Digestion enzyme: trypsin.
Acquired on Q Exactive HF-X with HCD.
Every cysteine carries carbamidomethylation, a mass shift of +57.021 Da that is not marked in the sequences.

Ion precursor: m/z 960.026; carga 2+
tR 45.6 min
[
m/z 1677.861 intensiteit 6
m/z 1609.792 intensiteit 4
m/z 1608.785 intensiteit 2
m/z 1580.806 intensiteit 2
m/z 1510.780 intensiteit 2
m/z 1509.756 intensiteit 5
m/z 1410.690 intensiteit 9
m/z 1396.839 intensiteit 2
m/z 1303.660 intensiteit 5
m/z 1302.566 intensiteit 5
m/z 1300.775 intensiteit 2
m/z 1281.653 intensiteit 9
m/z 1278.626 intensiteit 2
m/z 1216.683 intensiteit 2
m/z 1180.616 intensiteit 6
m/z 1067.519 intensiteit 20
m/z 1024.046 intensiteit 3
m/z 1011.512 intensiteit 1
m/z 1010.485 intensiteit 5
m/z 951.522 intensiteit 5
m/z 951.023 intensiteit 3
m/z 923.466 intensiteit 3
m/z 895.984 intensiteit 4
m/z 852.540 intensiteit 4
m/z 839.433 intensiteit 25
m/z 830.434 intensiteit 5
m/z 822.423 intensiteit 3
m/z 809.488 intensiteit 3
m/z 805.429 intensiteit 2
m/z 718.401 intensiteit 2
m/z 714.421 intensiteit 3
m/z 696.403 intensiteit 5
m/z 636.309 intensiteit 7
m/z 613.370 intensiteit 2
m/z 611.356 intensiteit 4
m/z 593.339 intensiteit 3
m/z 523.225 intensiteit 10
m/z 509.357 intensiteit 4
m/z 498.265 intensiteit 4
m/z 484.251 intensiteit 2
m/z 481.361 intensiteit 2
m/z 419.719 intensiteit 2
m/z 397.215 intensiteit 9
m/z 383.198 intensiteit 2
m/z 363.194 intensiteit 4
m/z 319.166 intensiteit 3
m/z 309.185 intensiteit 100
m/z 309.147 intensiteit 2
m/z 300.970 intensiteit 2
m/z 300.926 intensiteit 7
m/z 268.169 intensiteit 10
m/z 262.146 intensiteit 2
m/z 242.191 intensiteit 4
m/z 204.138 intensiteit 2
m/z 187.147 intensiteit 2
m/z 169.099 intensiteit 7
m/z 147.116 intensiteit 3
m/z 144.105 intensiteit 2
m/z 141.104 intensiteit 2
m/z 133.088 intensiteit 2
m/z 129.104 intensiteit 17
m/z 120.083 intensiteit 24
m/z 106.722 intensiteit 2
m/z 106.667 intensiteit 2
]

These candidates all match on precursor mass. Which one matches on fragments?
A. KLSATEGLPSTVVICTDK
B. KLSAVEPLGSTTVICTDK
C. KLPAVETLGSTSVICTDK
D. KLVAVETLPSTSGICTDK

Answer: C, KLPAVETLGSTSVICTDK. The matched b and y ions number 6 for A, 6 for B, 13 for C and 6 for D.

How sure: secure
Peaks accounted for:
129.104	y1-H2O
147.116	y1
242.191	b2
262.146	y2
268.169	internal-PAV
363.194	y3
397.215	internal-PAVE
498.265	internal-PAVET
509.357	b5
523.225	y4
636.309	y5
822.423	y7
830.434	y16-H2O²⁺
839.433	y16²⁺
852.540	b8
895.984	y17²⁺
923.466	y8
951.023	p-H2O²⁺
951.522	p-NH3²⁺
1010.485	y9
1067.519	y10
1180.616	y11
1281.653	y12
1396.839	b14
1410.690	y13
1509.756	y14
1580.806	y15
1677.861	y16